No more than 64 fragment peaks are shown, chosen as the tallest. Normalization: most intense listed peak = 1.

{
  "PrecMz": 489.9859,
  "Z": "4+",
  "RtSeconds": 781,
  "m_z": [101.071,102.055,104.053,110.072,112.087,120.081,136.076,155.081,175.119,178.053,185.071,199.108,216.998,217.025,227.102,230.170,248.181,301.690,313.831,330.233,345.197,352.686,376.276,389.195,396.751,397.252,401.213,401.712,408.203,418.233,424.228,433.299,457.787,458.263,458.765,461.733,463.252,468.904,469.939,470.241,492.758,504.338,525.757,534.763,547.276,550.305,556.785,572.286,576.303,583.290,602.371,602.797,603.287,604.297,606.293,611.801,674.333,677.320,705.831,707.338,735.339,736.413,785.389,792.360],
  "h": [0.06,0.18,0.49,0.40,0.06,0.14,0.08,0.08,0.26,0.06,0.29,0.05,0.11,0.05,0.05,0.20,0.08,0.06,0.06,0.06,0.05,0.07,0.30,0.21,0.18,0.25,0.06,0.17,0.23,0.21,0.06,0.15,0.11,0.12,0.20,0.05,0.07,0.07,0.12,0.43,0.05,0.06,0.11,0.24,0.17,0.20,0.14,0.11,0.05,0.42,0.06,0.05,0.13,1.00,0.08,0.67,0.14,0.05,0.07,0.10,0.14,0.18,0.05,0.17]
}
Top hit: (+229.16)-GMEGMGPEHSSARPER
Reliability: 99%
Share of listed intensity explained: 64%
Backbone bonds with an ion: 10 of 15
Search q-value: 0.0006
Precursor neutral mass: 1955.914 Da
Termini: one end was not made by the enzyme
Order not fixed by the main ion series: G1-M2, S10-R13, P14-E15
Peak identities:
mz,ion
604.297,b(4)
611.801,y(11)++
104.053,M immonium
470.241,y(8)++
583.290,y(10)++
110.072,H immonium
175.119,y(1)
534.763,y(9)++
408.203,y(11)+++
389.195,y(10)+++
418.233,b(2)
230.170,intact tag
102.055,E immonium
792.360,b(6)
547.276,b(3)
401.712,y(7)++
735.339,b(5)
603.287,y(11)-NH3++
525.757,y(9)-H2O++
707.338,a(5)
155.081,int(GP)
705.831,y(13)++
401.213,y(3)
112.087,R-NH3 immonium
313.831,y(8)+++
461.733,y(8)-NH3++
199.108,int(PE-CO)
677.320,y(12)++
602.797,y(11)-H2O++
785.389,y(7)-NH3
576.303,a(4)
227.102,int(PE)

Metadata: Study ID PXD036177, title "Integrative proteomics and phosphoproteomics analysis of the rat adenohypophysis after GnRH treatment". Species of origin: Rattus norvegicus. Sample details: material: adenohypophysis; multiplexed conditions: negative control and GnRH (gonadorelin) treated. Proteins were digested with trypsin. Data were collected with HCD fragmentation on Q Exactive HF.